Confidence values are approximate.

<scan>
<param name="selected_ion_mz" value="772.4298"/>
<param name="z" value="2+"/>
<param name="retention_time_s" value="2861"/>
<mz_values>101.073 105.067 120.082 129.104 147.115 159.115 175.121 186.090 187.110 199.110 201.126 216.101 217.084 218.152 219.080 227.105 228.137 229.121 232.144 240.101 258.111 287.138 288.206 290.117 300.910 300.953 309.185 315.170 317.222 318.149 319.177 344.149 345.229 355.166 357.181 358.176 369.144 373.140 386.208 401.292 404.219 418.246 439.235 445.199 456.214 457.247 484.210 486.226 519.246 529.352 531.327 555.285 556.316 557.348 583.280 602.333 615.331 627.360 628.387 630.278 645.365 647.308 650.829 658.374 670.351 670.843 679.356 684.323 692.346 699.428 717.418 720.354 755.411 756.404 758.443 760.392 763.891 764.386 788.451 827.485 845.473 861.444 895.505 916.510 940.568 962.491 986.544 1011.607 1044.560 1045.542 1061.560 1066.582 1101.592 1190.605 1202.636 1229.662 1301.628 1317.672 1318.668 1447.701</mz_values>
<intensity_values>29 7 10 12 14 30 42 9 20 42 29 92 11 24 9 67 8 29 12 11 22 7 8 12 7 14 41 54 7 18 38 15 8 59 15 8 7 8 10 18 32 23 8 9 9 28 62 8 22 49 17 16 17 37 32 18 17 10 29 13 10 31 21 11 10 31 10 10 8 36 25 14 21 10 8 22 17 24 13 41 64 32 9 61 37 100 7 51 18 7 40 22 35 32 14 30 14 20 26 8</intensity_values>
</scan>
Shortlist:
#1 SQVW(diox)ALQAAPTALR, probable
Modified residues: dioxidation on W4 | Formula: C68H110N20O21 | Explained intensity: 20% | Bond coverage: 10 of 13 | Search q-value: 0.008 | Source protein: 2,3-butanediol dehydrogenase, S-alcohol forming, (S)-acetoin-specific (C122C_1920, A0A9Q3XTX1) | Protein positions: 114-127 | Order not shown by the fragments: S1-Q2, P10-A12
Marked peaks:
  101.07 imm Q
  175.12 y1
  216.10 b2
  288.21 y2
  315.17 b3
  557.35 y5
  628.39 y6
  699.43 y7
  827.49 y8
  940.57 y9
  1011.61 y10

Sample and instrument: Conditions of this sample: material: bacterial cells; medium: meat simulation medium; time: exponential growth phase. Proteins were cut into peptides with trypsin. Acquisition details: instrument Q Exactive HF-X, fragmentation HCD.